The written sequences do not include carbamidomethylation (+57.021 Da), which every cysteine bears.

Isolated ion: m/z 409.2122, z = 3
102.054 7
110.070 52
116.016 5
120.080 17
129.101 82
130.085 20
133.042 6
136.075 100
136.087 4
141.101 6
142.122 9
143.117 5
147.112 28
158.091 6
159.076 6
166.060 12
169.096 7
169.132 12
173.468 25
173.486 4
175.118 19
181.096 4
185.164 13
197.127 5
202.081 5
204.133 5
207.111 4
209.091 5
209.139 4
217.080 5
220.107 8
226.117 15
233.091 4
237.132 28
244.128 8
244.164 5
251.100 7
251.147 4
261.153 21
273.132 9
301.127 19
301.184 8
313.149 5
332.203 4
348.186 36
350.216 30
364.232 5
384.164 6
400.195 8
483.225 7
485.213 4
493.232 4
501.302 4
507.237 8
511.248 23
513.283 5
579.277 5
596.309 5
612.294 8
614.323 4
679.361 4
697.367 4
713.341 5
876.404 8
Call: LVHYTTYSNK 99%
Mods: none | Error: +0.7 ppm | Intensity explained: 68% | Bond coverage: 8 of 9 | Organism: Labeo rohita | Observed mass: 1224.615 Da
Fragment assignments:
mz,ion
110.070,imm(H)
129.101,y1-H2O
130.085,y1-NH3
136.075,imm(Y)
147.112,y1
185.164,a2
202.081,int. SN
209.139,int. VH-CO
233.091,int. YS-H2O
237.132,int. VH
244.128,y2-NH3
251.100,int. YS
261.153,y2
273.132,int. HY-CO
301.127,int. HY
332.203,b3-H2O
348.186,y3
350.216,b3
400.195,int. VHY
493.232,y4-H2O
507.237,y8++
511.248,y4
513.283,b4
596.309,b5-H2O
612.294,y5
614.323,b5
697.367,b6-H2O
713.341,y6
876.404,y7

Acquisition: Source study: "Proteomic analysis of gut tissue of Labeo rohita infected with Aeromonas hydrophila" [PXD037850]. In terms of species, the sample is from Labeo rohita. Experimental condition: material: intestine tissue; treatment: vehicle (PBS injection); time: 48 hours post infection. Cleaved with trypsin. The spectra come from Orbitrap Fusion, and fragmentation was by HCD.